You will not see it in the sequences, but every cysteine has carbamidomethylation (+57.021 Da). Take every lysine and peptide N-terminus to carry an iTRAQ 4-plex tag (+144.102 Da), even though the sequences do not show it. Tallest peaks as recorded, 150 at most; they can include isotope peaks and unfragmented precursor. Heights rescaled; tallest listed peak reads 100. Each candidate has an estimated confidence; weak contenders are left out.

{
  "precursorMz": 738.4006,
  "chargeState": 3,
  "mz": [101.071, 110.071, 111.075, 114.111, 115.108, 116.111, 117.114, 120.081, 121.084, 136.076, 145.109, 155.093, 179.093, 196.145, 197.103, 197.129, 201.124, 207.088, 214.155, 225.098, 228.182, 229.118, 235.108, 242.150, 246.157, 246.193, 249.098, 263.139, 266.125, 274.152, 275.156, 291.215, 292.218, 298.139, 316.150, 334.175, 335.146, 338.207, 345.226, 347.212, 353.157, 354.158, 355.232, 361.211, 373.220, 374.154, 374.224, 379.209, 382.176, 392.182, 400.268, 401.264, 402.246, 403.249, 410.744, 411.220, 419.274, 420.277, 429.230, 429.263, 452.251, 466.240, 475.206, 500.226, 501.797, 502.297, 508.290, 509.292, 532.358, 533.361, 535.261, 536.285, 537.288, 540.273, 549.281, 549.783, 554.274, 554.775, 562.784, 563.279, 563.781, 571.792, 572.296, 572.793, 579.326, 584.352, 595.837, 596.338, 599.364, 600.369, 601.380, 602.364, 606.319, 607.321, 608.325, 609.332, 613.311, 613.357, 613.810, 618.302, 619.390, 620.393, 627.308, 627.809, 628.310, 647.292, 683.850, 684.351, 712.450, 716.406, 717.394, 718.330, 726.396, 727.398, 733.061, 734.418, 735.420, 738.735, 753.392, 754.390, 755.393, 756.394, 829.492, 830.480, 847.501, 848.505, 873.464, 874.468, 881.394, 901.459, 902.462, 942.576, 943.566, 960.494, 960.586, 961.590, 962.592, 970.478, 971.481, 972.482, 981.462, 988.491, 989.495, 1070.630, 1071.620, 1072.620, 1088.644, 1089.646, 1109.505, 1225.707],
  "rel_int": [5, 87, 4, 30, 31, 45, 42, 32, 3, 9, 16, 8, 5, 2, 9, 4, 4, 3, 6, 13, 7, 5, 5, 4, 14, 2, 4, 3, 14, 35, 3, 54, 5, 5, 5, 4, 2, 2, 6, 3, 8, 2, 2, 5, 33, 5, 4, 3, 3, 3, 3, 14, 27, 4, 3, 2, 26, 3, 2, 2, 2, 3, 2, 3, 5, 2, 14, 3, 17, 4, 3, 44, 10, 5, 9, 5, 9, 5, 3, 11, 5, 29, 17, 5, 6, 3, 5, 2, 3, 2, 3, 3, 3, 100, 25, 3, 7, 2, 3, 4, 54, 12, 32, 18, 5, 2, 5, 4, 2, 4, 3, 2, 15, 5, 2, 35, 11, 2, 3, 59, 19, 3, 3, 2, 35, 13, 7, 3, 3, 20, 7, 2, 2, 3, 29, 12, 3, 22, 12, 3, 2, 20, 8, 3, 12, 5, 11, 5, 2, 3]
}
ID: EVYAFFSHQLLDSLQK (99%)
Modifications: only the fixed ones | Elemental formula: C98[13C]6H157N23[15N]2O28 | Mass error: +1.3 ppm | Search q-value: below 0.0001 | Protein: Dynein axonemal heavy chain 8 (Dnah8, Q91XQ0) | Neutral mass: 2212.180 Da
Peak labels: 607.32 -> b4, 110.07 -> imm H, 754.39 -> b5, 619.39 -> y4, 291.22 -> y1, 116.11 -> tag reporter, 536.29 -> b3, 117.11 -> tag reporter, 274.15 -> b1, 847.50 -> y6, 734.42 -> y5, 373.22 -> b2, 120.08 -> imm F, 627.31 -> b9^2, 115.11 -> tag reporter, 114.11 -> tag reporter, 960.59 -> y7, 402.25 -> y2-NH3, 419.27 -> y2, 608.33 -> b4 13C, 970.48 -> b7-H2O, 988.49 -> b7, 901.46 -> b6, 755.39 -> b5 13C, 627.81 -> b9^2 13C, 532.36 -> y3, 145.11 -> whole tag, 726.40 -> a5, 401.26 -> y2-H2O, 266.13 -> int. HQ, 508.29 -> a3, 246.16 -> a1, 225.10 -> int. SH, 848.51 -> y6 13C, 961.59 -> y7 13C, 620.39 -> y4 13C, 1071.62 -> y8-NH3, 971.48 -> b7-H2O 13C, 563.28 -> b8^2, 1088.64 -> y8, 735.42 -> y5 13C, 537.29 -> b3 13C, 197.10 -> int. SH-CO, 554.27 -> b8-H2O^2, 136.08 -> imm Y, 353.16 -> int. SHQ, 989.50 -> b7 13C, 902.46 -> b6 13C, 873.46 -> a6, 345.23 -> a2, 579.33 -> a4, 214.16 -> int. QL-CO, 554.78 -> b8-H2O^2 13C, 628.31 -> b9^2 13C2, 229.12 -> int. LD, 316.15 -> int. LDS, 1072.62 -> y8-NH3 13C, 563.78 -> b8^2 13C, 298.14 -> int. LDS-H2O, 683.85 -> b10^2, 292.22 -> y1 13C, 101.07 -> imm Q, 1089.65 -> y8 13C, 235.11 -> int. YA, 727.40 -> a5 13C, 111.08 -> imm H 13C, 201.12 -> int. SL, 242.15 -> int. QL, 374.22 -> b2 13C, 684.35 -> b10^2 13C, 403.25 -> y2-NH3 13C, 533.36 -> y3 13C, 334.18 -> int. VYA, 716.41 -> y5-H2O, 618.30 -> b9-H2O^2, 420.28 -> y2 13C, 500.23 -> int. FSHQ, 874.47 -> a6 13C, 717.39 -> y5-NH3, 207.09 -> int. SH-H2O, 1070.63 -> y8-H2O, 756.39 -> b5 13C2, 382.18 -> int. YAF, 379.21 -> int. HQL, 509.29 -> a3 13C, 609.33 -> b4 13C2, 275.16 -> b1 13C, 1225.71 -> y9, 962.59 -> y7 13C2, 466.24 -> int. SHQL, 960.49 -> a7, 602.36 -> y4-NH3, 121.08 -> imm F 13C, 601.38 -> y4-H2O, 263.14 -> int. VY, 829.49 -> y6-H2O, 972.48 -> b7-H2O 13C2, 942.58 -> y7-H2O, 354.16 -> int. SHQ 13C, 335.15 -> int. SHQ-H2O, 613.36 -> y9^2, 943.57 -> y7-NH3, 355.23 -> int. QLL, 830.48 -> y6-NH3

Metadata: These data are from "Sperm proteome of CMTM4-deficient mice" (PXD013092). The sample was taken from Mus musculus. For digestion, trypsin was used. What were the spectra measured on? Q Exactive.